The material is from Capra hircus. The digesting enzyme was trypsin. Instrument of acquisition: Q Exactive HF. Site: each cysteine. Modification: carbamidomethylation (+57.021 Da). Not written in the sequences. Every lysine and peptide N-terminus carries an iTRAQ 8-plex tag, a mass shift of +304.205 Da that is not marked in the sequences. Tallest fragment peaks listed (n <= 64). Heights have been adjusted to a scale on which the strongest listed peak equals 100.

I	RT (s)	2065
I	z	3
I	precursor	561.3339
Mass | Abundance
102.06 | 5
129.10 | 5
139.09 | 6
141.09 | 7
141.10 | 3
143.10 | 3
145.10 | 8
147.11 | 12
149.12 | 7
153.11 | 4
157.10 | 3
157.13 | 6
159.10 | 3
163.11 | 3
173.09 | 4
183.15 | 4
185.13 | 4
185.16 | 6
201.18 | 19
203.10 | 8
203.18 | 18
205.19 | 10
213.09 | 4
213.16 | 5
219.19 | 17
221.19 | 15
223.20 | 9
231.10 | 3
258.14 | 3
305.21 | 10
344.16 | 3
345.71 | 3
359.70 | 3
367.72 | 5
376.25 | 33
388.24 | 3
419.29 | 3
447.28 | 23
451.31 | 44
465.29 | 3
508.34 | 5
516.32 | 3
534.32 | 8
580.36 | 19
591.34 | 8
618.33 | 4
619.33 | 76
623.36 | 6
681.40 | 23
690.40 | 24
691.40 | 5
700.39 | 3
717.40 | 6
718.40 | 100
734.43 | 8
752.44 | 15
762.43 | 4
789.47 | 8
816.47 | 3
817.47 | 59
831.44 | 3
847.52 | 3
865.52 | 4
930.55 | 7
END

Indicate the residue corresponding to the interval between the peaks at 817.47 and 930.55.
The gap is 113.08, which matches leucine or isoleucine (L/I), residue mass 113.08.

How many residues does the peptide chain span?
Its length is 11 residues.

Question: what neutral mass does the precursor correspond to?
Mass (neutral) 1680.980 Da, computed as (m/z − 1.00728) × 3.

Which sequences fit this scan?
{"AAN(deam)GVVLATEK": 0.95}

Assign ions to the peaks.
102.06	immonium E
129.10	internal GV-CO
157.10	internal GV
173.09	internal AT
185.16	internal VL-CO
203.10	internal TE-CO
213.09	internal TE-H2O
213.16	internal VL
231.10	internal TE
305.21	intact tag
367.72	y4-H2O++
376.25	b1
419.29	a2
447.28	b2
451.31	y1
534.32	a3
580.36	y2
591.34	a4
619.33	b4
681.40	y3
690.40	a5
700.39	b5-H2O
718.40	b5
734.43	y4-H2O
752.44	y4
789.47	a6
817.47	b6
847.52	y5-H2O
865.52	y5
930.55	b7